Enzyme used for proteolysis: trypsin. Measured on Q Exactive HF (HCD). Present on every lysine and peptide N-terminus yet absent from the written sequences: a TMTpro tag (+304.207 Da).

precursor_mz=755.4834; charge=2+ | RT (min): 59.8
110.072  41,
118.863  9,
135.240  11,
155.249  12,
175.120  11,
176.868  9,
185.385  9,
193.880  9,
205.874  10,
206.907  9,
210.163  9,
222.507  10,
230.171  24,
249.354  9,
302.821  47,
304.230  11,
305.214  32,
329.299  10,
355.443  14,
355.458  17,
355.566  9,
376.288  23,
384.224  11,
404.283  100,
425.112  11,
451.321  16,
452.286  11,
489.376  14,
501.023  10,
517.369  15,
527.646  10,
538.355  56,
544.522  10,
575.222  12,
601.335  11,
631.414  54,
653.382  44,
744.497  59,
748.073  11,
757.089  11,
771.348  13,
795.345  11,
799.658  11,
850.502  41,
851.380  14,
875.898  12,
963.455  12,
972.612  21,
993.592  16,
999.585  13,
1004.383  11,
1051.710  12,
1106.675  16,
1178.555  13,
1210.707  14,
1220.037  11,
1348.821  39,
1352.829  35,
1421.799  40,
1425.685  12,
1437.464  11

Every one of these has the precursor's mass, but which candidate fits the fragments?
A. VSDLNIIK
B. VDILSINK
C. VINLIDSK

(C)

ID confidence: 0.99
Fragment annotation: 305.214: tag ion, 376.288: a1, 404.283: b1, 451.321: y1, 489.376: a2, 517.369: b2, 538.355: y2, 631.414: b3, 653.382: y3, 744.497: b4, 972.612: b6, 993.592: y6, 1106.675: y7